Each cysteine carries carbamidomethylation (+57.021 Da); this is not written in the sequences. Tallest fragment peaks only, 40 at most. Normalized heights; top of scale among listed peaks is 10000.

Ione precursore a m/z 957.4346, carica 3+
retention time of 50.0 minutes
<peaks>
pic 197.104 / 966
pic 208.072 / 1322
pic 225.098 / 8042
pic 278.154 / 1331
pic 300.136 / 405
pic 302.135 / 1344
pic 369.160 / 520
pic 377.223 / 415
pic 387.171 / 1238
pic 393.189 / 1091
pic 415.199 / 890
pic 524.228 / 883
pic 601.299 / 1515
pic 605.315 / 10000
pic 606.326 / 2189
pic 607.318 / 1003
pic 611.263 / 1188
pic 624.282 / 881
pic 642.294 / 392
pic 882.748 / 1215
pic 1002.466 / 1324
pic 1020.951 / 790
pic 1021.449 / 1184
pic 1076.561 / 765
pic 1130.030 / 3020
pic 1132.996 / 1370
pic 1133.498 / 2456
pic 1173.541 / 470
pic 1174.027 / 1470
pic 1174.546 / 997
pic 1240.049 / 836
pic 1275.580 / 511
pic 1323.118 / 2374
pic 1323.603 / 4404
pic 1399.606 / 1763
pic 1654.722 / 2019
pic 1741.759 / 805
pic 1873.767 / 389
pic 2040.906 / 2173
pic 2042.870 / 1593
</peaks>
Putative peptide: SHPAMSPGTPGPTMGRSQGSPMDPMVMK isolated at M+1
P(correct): 0.90
Modified residues: none
Molecular formula: C118H193N35O38S5
Source protein: AT-rich interactive domain-containing protein 1B (ARID1B, Q8NFD5)
Taxon: Homo sapiens
Precursor neutral mass: 2869.282 Da (M+1 peak)
Residues the ladder does not order: S1-H2, P3-A4, P7-T9, P10-D23, P24-M25, M27-K28
Marked peaks:
278.154,y(2)
377.223,y(3)
605.315,y(5)
1002.466,y(19)^2
1130.030,y(22)^2
1173.541,y(23)^2
1323.118,y(26)^2
225.098,b(2)
393.189,b(4)
524.228,b(5)
611.263,b(6)
1132.996,b(23)^2
197.104,a(2)
300.136,internal PAM
387.171,internal PAMS
1133.498,b(23)^2+i

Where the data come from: Taxonomy: Homo sapiens. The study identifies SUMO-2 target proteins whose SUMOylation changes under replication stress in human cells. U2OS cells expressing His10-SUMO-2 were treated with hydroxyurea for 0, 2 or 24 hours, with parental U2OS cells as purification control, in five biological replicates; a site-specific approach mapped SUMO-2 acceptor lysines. Digestion of the proteins employed trypsin. How were the ions fragmented? By HCD.